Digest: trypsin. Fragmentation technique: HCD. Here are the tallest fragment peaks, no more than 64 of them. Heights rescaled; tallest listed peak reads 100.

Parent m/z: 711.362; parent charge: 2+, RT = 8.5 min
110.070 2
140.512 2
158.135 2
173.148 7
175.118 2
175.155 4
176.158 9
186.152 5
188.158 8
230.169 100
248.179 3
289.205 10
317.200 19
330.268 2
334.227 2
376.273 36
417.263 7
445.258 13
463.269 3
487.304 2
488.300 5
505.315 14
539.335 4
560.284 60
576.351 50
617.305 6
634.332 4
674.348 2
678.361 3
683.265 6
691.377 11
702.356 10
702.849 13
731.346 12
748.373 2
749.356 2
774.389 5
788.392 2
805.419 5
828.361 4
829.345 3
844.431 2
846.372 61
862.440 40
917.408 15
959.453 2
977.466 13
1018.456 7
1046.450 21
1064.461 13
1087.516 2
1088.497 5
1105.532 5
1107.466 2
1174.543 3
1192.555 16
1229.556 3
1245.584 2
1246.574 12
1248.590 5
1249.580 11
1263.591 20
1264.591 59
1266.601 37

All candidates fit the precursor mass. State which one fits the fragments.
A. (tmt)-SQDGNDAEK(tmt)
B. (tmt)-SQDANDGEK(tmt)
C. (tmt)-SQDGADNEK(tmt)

Answer: A
Count of matched b and y ions: 16 for A, 10 for B and 12 for C.

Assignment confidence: very strong
Labelled peaks: 376.273: y1, 505.315: y2, 576.351: y3, 691.377: y4, 805.419: y5, 862.440: y6, 977.466: y7, 1105.532: y8, 317.200: b1, 445.258: b2, 560.284: b3, 617.305: b4, 731.346: b5, 846.372: b6, 917.408: b7, 1046.450: b8, 487.304: y2-H2O, 674.348: y4-NH3, 788.392: y5-NH3, 844.431: y6-H2O, 959.453: y7-H2O, 1087.516: y8-H2O, 1088.497: y8-NH3, 828.361: b6-H2O, 829.345: b6-NH3, 289.205: a1, 417.263: a2, 1018.456: a8, 702.356: prec-H2O^2, 702.849: prec-NH3^2, 230.169: cleaved tag